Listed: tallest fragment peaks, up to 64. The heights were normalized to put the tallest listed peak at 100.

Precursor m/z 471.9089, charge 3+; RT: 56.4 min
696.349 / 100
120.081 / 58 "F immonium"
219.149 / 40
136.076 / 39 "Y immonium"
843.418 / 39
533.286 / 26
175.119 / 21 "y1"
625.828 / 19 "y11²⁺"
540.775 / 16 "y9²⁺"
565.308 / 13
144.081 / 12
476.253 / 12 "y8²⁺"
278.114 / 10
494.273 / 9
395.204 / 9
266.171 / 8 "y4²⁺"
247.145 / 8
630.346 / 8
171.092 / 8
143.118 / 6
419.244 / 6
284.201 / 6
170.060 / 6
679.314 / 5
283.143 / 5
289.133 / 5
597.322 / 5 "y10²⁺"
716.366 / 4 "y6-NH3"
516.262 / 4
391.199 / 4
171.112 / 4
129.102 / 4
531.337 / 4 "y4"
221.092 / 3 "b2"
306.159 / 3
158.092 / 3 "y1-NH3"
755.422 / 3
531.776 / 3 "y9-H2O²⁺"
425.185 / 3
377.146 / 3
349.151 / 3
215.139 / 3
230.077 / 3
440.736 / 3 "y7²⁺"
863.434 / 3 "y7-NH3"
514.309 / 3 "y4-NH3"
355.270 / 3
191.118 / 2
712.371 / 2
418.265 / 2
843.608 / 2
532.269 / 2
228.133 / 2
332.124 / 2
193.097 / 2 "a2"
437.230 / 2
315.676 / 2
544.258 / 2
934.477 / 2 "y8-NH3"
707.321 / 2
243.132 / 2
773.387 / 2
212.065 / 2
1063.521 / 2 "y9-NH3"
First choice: YGIEAFSDSLRR
P(correct): 0.99
Calculated mass: 1412.7048 Da | Intensity explained: 35% | Backbone bonds with an ion: 7 of 11 | Protein match: Cis-retinol/3alpha hydroxysterol short-chain dehydrogenase-like protein (Rdh16f2, Q8K3M1) | Location: 182-193 | Taxon: Mus musculus | Neutral mass: 1412.705 Da | Residues the ladder does not order: F6-D8, S9-R11

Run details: Sample source (organism): Mus musculus. Proteolysis was carried out with trypsin. MS/MS acquired on Orbitrap Fusion.